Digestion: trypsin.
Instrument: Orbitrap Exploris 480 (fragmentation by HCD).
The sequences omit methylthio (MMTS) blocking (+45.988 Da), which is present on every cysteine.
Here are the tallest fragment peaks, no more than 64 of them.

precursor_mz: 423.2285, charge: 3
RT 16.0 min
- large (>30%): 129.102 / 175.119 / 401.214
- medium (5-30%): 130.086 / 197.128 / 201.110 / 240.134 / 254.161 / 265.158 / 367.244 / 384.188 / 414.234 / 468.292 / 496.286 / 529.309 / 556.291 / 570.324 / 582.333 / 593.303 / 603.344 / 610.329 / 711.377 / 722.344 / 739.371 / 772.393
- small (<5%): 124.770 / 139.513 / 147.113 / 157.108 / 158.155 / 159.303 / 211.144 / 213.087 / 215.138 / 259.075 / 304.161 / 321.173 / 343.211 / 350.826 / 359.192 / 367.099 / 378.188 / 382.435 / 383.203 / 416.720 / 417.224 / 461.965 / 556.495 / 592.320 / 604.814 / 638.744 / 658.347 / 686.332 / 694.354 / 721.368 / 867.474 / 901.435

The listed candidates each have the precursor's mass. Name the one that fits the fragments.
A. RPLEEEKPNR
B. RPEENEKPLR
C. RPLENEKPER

C; RPLENEKPER. Looking at matched b and y ions, we get 7 for A, 4 for B and 16 for C.

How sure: almost certain
Fragment annotation:
| m/z | ion |
|---|---|
| 401.214 | y3+ |
| 175.119 | y1+ |
| 711.377 | a6+ |
| 610.329 | b5+ |
| 496.286 | b4+ |
| 739.371 | b6+ |
| 529.309 | y4+ |
| 240.134 | b4-NH3++ |
| 367.244 | b3+ |
| 722.344 | b6-NH3+ |
| 384.188 | y3-NH3+ |
| 201.110 | y3++ |
| 254.161 | b2+ |
| 468.292 | a4+ |
| 772.393 | y6+ |
| 556.291 | y9++ |
| 593.303 | b5-NH3+ |
| 582.333 | a5+ |
| 265.158 | y4++ |
| 417.224 | prec-H2O+++ |
| 157.108 | y1-H2O+ |
| 901.435 | y7+ |
| 383.203 | y3-H2O+ |
| 304.161 | y2+ |
| 867.474 | b7+ |
| 378.188 | y6-NH3++ |
| 658.347 | y5+ |
| 592.320 | b5-H2O+ |
| 211.144 | PL internal |
| 721.368 | b6-H2O+ |